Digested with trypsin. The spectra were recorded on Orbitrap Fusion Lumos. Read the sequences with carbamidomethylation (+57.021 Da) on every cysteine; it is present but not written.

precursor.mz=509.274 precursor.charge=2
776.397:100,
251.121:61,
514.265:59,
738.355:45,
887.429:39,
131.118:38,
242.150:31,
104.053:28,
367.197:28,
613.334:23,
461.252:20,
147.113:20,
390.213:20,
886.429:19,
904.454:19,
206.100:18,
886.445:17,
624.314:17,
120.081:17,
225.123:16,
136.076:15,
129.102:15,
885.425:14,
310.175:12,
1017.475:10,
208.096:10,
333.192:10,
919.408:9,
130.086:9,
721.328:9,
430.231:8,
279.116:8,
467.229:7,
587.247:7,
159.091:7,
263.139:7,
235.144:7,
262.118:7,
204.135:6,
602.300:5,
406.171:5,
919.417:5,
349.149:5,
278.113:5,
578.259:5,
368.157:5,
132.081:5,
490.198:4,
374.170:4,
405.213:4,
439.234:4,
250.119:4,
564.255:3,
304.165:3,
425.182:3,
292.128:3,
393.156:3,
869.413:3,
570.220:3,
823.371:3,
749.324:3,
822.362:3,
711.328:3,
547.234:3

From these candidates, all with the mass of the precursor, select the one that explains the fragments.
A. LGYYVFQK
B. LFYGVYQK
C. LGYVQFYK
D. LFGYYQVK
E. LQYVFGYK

Answer: E (LQYVFGYK). b and y ions with a match: 2 for A, 2 for B, 3 for C, 2 for D and 9 for E.

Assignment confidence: confident, 99%
Peak identities: 147.113: y1 | 310.175: y2 | 367.197: y3 | 514.265: y4 | 613.334: y5 | 776.397: y6 | 904.454: y7 | 242.150: b2 | 405.213: b3 | 129.102: y1-H2O | 130.086: y1-NH3 | 887.429: y7-NH3 | 225.123: b2-NH3 | 235.144: internal YV-CO | 263.139: internal YV | 292.128: internal QY | 304.165: internal VFG | 467.229: internal YVFG | 120.081: immonium F | 136.076: immonium Y